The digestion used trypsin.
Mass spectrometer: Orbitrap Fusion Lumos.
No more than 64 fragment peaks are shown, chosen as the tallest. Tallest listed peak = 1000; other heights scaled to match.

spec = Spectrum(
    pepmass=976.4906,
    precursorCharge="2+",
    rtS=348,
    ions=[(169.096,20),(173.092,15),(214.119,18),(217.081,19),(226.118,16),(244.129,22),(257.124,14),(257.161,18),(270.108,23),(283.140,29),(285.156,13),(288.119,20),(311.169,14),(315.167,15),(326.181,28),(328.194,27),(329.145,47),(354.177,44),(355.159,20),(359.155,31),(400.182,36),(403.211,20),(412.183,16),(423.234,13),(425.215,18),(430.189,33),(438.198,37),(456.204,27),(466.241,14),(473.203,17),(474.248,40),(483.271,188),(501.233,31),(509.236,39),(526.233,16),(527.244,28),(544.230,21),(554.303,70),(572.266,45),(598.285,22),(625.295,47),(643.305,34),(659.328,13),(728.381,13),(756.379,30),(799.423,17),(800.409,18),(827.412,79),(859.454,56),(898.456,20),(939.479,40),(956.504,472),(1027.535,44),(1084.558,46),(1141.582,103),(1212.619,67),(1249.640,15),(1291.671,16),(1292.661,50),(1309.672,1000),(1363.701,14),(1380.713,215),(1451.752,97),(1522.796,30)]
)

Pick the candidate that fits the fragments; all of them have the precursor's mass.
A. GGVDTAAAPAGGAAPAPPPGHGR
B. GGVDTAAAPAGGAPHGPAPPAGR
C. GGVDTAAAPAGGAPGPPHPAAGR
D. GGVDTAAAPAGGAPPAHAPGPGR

Select D (GGVDTAAAPAGGAPPAHAPGPGR). Matched b and y ions by option: 15 for A, 16 for B, 16 for C and 18 for D.

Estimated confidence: very strong
Peak assignments:
  169.096 AP internal
  173.092 TA internal
  214.119 b3
  217.081 DT internal
  226.118 PAG internal
  244.129 TAA internal
  257.124 AGGA internal
  270.108 DTA-H2O internal
  283.140 PAGG internal
  288.119 DTA internal
  311.169 AAAP internal
  315.167 TAAA internal
  329.145 b4
  354.177 PAGGA internal
  359.155 DTAA internal
  403.211 PPAH internal
  412.183 b5-H2O
  430.189 b5
  466.241 y5-NH3
  474.248 PPAHA internal
  483.271 y5
  501.233 b6
  554.303 y6
  572.266 b7
  625.295 b8-H2O
  643.305 b8
  859.454 y9
  939.479 y10-NH3
  956.504 y10
  1027.535 y11
  1084.558 y12
  1141.582 y13
  1212.619 y14
  1292.661 y15-NH3
  1309.672 y15
  1363.701 y16-NH3
  1380.713 y16
  1451.752 y17
  1522.796 y18